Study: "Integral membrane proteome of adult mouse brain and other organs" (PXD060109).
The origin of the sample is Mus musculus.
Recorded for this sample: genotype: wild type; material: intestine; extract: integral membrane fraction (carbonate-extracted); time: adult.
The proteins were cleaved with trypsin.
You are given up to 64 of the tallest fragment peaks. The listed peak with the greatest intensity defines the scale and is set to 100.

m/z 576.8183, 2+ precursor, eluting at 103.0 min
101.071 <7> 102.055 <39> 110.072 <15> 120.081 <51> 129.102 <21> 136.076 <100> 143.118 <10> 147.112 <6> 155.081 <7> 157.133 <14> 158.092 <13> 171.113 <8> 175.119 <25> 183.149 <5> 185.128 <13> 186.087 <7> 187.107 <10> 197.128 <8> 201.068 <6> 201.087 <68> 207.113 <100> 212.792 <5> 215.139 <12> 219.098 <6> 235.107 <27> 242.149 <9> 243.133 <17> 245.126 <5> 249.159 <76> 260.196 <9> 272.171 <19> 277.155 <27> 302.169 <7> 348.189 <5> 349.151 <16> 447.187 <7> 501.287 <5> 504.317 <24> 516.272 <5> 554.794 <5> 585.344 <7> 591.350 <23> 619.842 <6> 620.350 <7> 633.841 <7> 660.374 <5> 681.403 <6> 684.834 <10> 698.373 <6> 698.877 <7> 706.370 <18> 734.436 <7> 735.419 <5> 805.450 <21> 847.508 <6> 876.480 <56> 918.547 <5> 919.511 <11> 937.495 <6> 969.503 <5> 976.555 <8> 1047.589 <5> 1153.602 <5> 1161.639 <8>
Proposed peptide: YLAVDSPFLK (confidence 99%)
Calculated mass: 1151.6227 Da
Precursor error: -0.5 ppm
Matched intensity: 42%
Cleavages seen: 7 of 9
Protein: Carnitine O-palmitoyltransferase 1, liver isoform (Cpt1a, P97742)
Position in protein: 666-675
Stretches of unproven order: Y1-L2, P7-F8
Annotated peaks: 136.076 [Imm-Y], 249.159 [a(2)], 876.480 [y(8)], 120.081 [Imm-F], 277.155 [b(2)], 504.317 [y(4)], 591.350 [y(5)], 805.450 [y(7)], 129.102 [y(1)-H2O], 706.370 [y(6)], 260.196 [y(2)], 447.187 [internal DSPF], 147.112 [y(1)], 348.189 [b(3)]